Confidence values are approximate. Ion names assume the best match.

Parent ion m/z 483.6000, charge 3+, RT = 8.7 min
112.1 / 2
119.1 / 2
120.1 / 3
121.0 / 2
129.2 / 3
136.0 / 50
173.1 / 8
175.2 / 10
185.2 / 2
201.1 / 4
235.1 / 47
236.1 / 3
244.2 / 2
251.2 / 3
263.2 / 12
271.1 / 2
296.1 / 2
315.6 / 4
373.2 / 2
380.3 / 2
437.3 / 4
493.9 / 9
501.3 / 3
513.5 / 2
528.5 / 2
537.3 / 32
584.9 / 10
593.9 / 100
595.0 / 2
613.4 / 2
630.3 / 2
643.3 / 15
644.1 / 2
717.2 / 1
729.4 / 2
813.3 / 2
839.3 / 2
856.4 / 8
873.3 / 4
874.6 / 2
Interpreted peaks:
y1	175.2
y4	501.3
y4 2+	251.2
y7	873.3
y7 2+	437.3
y8 2+	493.9
y9 2+	537.3
y10 2+	593.9
y11 2+	643.3
b2	263.2
y5-NH3	613.4
y7-NH3	856.4
y10-H2O 2+	584.9
a2	235.1
immonium Y	136.0
Plausible peptides:
* YVLSINEEGLRR	high, 99%
Mods: none
Chemical formula: C63H105N19O20
Monoisotopic mass: 1447.7783 Da
Precursor error: -0.1 ppm
Share of listed intensity explained: 84%
Bond coverage: 7 of 11
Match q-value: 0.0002
Measured neutral mass: 1447.778 Da
Order not shown by the fragments: N6-E8, G9-R11

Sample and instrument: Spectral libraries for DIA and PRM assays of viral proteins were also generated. Cell lysates digested, fractionated, analysed by LC-MS/MS on an Orbitrap Fusion Lumos. Digestion: trypsin. Analysis was carried out on Orbitrap Fusion Lumos. The fragment scans are low resolution (about ±0.5 m/z).